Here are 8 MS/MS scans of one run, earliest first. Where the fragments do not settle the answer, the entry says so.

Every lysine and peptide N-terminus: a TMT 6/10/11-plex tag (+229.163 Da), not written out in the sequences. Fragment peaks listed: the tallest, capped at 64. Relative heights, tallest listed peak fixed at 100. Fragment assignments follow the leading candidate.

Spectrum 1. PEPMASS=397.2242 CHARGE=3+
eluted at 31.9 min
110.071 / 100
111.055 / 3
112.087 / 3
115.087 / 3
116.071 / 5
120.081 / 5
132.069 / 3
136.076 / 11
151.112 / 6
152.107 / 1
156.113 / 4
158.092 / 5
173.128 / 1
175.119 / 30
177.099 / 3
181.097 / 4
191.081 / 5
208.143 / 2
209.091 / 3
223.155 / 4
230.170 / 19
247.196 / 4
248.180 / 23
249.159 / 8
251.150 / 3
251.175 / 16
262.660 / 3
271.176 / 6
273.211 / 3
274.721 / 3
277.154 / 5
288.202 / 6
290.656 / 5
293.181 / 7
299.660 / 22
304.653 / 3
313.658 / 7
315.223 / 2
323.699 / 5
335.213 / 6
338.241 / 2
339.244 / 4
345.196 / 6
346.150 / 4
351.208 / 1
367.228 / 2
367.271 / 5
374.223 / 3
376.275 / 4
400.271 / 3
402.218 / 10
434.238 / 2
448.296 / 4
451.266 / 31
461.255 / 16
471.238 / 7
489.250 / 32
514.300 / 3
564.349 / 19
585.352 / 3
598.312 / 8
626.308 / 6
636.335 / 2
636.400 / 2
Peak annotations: y1+ +R (175.119) | y2+ +L (288.202) | y3+ +Y (451.266) | y4+ +I (564.349) | y5++ +H (351.208) | b1+ +N[Deamidated] (345.196) | b2+ +G (402.218) | b3+ +S (489.250) | b4+ +H (626.308) | b4++ (313.658) | y1-NH3+ (158.092) | y2-NH3+ (271.176) | y3-NH3+ (434.238) | b3-H2O+ (471.238) | b4-H2O++ (304.653) | a2+ (374.223) | a3+ (461.255) | a4+ (598.312) | internal HI-CO (223.155) | internal IY-CO (249.159) | internal HI (251.150) | internal IY (277.154) | imm. H (110.071) | imm. R-NH3 (112.087) | imm. Y (136.076) | intact tag (230.170)
Peptide call: N[Deamidated]GSHIYLR, probability 99%

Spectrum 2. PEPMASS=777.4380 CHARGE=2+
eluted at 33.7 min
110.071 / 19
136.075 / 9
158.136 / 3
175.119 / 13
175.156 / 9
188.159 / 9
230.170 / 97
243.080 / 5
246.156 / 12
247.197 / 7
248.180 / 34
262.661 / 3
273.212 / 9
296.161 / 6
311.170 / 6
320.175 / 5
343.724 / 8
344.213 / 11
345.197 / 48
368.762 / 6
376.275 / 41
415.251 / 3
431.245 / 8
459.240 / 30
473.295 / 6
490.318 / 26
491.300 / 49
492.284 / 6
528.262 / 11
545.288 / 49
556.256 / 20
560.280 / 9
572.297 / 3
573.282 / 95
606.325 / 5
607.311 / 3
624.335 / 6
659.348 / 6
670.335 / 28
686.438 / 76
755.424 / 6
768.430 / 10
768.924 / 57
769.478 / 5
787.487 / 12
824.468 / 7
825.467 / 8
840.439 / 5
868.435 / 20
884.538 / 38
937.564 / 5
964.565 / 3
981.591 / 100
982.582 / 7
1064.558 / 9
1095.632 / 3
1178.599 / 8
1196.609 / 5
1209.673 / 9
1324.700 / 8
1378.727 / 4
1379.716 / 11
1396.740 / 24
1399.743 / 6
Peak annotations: y1+ +K (376.275) | y2+ +N (490.318) | y4+ +PV (686.438) | y5+ +T (787.487) | y6+ +P (884.538) | y7+ +P (981.591) | y7++ (491.300) | y8+ +N (1095.632) | y9+ +N (1209.673) | b1+ +N[Deamidated] (345.197) | b2+ +N (459.240) | b3+ +N (573.282) | b4+ +P (670.335) | b6+ +PT (868.435) | b8+ +PV (1064.558) | b9+ +N (1178.599) | y2-NH3+ (473.295) | y5-H2O+ (769.478) | y7-NH3+ (964.565) | b3-NH3+ (556.256) | a2+ (431.245) | a3+ (545.288) | a6+ (840.439) | parent-H2O++ (768.430) | parent-NH3++ (768.924) | internal PPT (296.161) | internal PVN (311.170) | internal PPTPV (492.284) | internal PPTPVN (606.325) | intact tag (230.170)
Peptide call: N[Deamidated]NNPPTPVNK, probability 98%

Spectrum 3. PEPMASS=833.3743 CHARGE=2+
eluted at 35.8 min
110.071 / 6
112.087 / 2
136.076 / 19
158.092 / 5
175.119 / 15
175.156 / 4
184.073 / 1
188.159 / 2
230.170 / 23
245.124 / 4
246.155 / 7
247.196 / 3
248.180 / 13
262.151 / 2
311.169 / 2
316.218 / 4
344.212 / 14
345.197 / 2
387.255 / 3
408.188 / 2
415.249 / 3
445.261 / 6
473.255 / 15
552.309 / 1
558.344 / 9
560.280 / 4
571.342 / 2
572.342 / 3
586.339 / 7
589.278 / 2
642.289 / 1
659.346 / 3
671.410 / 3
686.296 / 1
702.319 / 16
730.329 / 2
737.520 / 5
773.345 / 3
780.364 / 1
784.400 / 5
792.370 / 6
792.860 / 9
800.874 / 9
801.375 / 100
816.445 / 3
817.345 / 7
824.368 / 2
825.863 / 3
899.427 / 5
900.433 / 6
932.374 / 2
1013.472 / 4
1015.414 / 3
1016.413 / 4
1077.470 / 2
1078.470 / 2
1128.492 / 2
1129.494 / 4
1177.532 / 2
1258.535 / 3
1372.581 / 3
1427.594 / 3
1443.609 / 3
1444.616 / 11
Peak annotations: y1+ +R (175.119) | y2+ +S (262.151) | y5+ +NYY (702.319) | y6+ +D (817.345) | y7+ +D (932.374) | b1+ +N (344.212) | b2+ +E (473.255) | b3+ +I (586.339) | b7+ (1077.470) | y1-NH3+ (158.092) | y2-NH3+ (245.124) | y3-NH3+ (408.188) | y8-CH4SO+ (1015.414) | y9-CH4SO+ (1128.492) | b5-CH4SO+ (784.400) | b6-CH4SO+ (899.427) | b7-CH4SO+ (1013.472) | a1+ (316.218) | a2+ (445.261) | a3+ (558.344) | parent-CH4SO++ (800.874) | imm. R-NH3 (112.087) | imm. Y (136.076) | intact tag (230.170) | parent-CH4SO++ isotope (801.375) | b6-CH4SO+ isotope (900.433) | y8-CH4SO+ isotope (1016.413) | b7+ isotope (1078.470) | y9-CH4SO+ isotope (1129.494)
Peptide call: NEIM[Oxidation]DDNYYSR at M+1, probability 99%

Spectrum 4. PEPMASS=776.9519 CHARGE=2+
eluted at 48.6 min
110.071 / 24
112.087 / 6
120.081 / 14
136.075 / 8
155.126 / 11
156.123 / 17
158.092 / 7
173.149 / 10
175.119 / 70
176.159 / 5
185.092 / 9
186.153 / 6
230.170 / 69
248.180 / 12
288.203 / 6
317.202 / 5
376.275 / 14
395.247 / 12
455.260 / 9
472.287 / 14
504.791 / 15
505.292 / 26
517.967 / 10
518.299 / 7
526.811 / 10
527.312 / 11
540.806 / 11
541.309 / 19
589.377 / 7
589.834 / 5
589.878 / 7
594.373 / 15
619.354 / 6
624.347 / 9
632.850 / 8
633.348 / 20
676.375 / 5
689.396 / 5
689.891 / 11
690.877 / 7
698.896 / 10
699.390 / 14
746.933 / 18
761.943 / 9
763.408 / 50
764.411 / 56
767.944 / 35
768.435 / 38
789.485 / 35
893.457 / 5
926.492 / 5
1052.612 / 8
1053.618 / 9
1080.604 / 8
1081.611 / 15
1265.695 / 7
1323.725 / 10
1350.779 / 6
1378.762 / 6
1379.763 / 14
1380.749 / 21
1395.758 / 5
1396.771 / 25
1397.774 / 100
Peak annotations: y1+ +R (175.119) | y2+ +I (288.203) | y4+ +PS (472.287) | y5+ +F (619.354) | y6+ +G (676.375) | y7+ +S (763.408) | b1+ +S (317.202) | b3+ +KD (789.485) | b6+ +SGF (1080.604) | b6++ (540.806) | b8++ +PS (632.850) | b9++ +I (689.396) | y1-NH3+ (158.092) | y4-NH3+ (455.260) | a6+ (1052.612) | imm. R-NH3 (112.087) | imm. F (120.081) | intact tag (230.170) | b6++ isotope (541.309) | b8++ isotope (633.348) | y7+ isotope (764.411) | a6+ isotope (1053.618) | b6+ isotope (1081.611)
Peptide call: SKDSGFPSIR at M+1, probability 99%

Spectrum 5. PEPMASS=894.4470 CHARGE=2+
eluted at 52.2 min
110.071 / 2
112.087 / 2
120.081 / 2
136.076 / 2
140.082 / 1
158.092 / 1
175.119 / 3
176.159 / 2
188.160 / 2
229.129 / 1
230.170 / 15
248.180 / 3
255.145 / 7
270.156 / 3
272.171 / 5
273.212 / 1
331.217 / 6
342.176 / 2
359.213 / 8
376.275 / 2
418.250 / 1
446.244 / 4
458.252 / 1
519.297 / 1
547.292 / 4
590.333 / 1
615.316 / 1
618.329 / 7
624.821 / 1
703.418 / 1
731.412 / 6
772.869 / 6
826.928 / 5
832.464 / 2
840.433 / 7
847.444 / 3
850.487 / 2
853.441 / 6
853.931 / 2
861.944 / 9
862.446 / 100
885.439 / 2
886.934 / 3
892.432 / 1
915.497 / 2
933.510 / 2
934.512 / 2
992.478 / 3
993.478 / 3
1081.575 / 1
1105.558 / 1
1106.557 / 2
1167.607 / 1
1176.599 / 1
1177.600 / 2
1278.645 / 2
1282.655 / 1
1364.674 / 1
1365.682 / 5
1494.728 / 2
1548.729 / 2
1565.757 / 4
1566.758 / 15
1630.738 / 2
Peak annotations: y1+ +R (175.119) | y2+ +P (272.171) | b1+ +E (359.213) | b2+ +S (446.244) | b3+ +T (547.292) | b4+ +A (618.329) | b5+ +I (731.412) | b6+ +T (832.464) | b7+ +T (933.510) | b9+ +FS (1167.607) | y1-NH3+ (158.092) | y2-NH3+ (255.145) | y3-NH3+ (342.176) | y9-CH4SO+ (992.478) | y10-CH4SO+ (1105.558) | y11-CH4SO+ (1176.599) | y13-CH4SO+ (1364.674) | b7-H2O+ (915.497) | a1+ (331.217) | a2+ (418.250) | a3+ (519.297) | a4+ (590.333) | a5+ (703.418) | parent-CH4SO++ (861.944) | parent-NH3++ (885.439) | imm. R-NH3 (112.087) | imm. F (120.081) | intact tag (230.170) | parent-CH4SO++ isotope (862.446) | b7+ isotope (934.512) | y9-CH4SO+ isotope (993.478) | y10-CH4SO+ isotope (1106.557) | y11-CH4SO+ isotope (1177.600) | y13-CH4SO+ isotope (1365.682)
Peptide call: ESTAITTFSNM[Oxidation]SPR at M+1, probability 95%

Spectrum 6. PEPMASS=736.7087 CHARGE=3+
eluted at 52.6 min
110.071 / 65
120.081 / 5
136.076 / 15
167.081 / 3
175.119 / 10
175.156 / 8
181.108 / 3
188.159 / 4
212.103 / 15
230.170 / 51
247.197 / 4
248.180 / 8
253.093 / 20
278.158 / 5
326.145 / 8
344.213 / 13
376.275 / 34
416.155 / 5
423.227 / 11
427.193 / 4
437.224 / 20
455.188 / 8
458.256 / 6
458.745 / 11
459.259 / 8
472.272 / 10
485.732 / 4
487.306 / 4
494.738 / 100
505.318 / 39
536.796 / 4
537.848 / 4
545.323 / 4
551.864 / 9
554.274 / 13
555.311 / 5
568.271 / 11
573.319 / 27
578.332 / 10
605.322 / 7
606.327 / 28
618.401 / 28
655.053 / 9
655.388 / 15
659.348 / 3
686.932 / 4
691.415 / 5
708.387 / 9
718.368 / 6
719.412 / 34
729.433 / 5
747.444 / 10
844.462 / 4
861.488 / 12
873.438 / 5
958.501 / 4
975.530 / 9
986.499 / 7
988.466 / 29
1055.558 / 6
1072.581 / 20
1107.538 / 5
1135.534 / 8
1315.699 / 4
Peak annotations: y1+ +K (376.275) | y2+ +E (505.318) | y3+ +I (618.401) | y4+ +E (747.444) | y5+ +N (861.488) | y6+ +N (975.530) | y7+ +P (1072.581) | y7++ (536.796) | b1+ +N (344.213) | b2+ +Q (472.272) | b3+ +T (573.319) | b5+ +YH (873.438) | b5++ (437.224) | b6+ +D (988.466) | b6++ (494.738) | b7+ +F (1135.534) | b7++ (568.271) | y2-H2O+ (487.306) | y4-H2O+ (729.433) | y5-NH3+ (844.462) | y6-NH3+ (958.501) | y7-NH3+ (1055.558) | b3-H2O+ (555.311) | b4-H2O+ (718.368) | b6-H2O++ (485.732) | a3+ (545.323) | a7+ (1107.538) | internal PN (212.103) | internal HD (253.093) | internal PNN (326.145) | internal YHD (416.155) | internal PNNE (455.188) | imm. H (110.071) | imm. F (120.081) | imm. Y (136.076) | intact tag (230.170)
Peptide call: NQTYHDFPNNEIEK at M+1, probability 99%

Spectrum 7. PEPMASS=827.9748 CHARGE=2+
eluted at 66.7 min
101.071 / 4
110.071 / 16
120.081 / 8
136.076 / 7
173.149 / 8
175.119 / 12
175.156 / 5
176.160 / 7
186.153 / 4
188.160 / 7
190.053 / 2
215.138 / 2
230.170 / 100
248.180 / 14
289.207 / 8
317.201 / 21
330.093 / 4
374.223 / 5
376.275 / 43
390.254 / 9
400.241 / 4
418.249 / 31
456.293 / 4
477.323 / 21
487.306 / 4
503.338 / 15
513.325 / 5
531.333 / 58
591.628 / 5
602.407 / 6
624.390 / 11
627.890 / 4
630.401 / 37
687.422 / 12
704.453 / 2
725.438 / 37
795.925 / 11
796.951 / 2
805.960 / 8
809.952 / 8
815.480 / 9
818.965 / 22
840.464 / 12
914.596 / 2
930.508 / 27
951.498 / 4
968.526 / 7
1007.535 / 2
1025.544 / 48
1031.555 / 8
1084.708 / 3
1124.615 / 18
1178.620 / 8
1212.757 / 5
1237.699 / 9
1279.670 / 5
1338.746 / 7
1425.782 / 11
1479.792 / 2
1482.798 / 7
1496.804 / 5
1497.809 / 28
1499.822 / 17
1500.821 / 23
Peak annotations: y1+ +K (376.275) | y2+ +T (477.323) | y3+ +F (624.390) | y4+ +T (725.438) | y5+ +D (840.464) | y6+ +Q (968.526) | y7+ +G (1025.544) | y8+ +V (1124.615) | y9+ +L (1237.699) | y10+ +T (1338.746) | b1+ +S (317.201) | b2+ +T (418.249) | b3+ +L (531.333) | b4+ +V (630.401) | b5+ +G (687.422) | b6+ +Q (815.480) | b7+ +D (930.508) | b8+ +T (1031.555) | b9+ +F (1178.620) | b10+ +T (1279.670) | y6-NH3+ (951.498) | y7-H2O+ (1007.535) | b2-H2O+ (400.241) | b3-H2O+ (513.325) | a1+ (289.207) | a2+ (390.254) | a3+ (503.338) | a4+ (602.407) | parent-H2O++ (818.965) | internal TL (215.138) | imm. Q (101.071) | imm. F (120.081) | intact tag (230.170)
Peptide call: STLVGQDTFTK, probability 75%

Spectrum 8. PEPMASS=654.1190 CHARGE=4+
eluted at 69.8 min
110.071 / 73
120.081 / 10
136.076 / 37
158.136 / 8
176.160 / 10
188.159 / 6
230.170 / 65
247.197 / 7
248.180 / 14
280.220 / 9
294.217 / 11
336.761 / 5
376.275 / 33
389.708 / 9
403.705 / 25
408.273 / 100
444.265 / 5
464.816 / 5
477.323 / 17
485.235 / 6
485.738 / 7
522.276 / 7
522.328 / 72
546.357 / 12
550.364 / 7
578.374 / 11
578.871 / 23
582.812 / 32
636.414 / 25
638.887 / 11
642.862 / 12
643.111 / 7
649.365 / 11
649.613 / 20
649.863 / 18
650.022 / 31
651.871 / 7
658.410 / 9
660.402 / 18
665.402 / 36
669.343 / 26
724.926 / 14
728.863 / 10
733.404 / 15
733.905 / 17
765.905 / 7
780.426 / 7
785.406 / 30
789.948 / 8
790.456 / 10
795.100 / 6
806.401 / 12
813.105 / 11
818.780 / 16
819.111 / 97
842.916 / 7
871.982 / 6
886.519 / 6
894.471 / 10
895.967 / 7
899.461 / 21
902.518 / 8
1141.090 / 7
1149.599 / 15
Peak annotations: y1+ +K (376.275) | y2+ +T (477.323) | y3+ +T (578.374) | y4+ +S (665.402) | y5+ +D (780.426) | y6+ +N (894.471) | y8++ +NR (582.812) | y10++ +YE (728.863) | y11++ +L (785.406) | y12++ +D (842.916) | y13++ +L (899.461) | b1++ +K (294.217) | b3++ +LD (408.273) | b4++ +L (464.816) | b5++ +D (522.328) | b6++ +L (578.871) | b7++ +Y (660.402) | b8++ +E (724.926) | b12+++ (650.022) | parent-H2O++++ (649.365) | parent-NH3++++ (649.613) | imm. Y (136.076) | intact tag (230.170) | parent-NH3++++ isotope (649.863)
Peptide call: KLDLDLYENRNDSTTK at M+1, probability 99%

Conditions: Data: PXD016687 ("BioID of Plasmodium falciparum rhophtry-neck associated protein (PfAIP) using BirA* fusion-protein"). The specimen is from Plasmodium falciparum. The study characterises the rhoptry protein ARO and its interacting protein AIP in Plasmodium falciparum and their role in red blood cell invasion. Proximity biotinylation (DiQ-BioID) was used: parasites expressing PfAIP-2xFKBP-GFP and a mCherry-FRB-BirA* ligase were split into rapalog-treated and untreated cultures, biotinylated proteins were enriched and compared by TMT labelling. Sample details: material: schizont-infected erythrocytes; genotype: PfAIP-2xFKBP-GFP with mCherry-FRB-BirA* ligase; extract: streptavidin enrichment of biotinylated proteins; method: TMT labelling, nanoLC-MS/MS Q Exactive Plus, positive DDA; mixed samples: rapalog-treated and untreated. The proteins underwent trypsin digestion.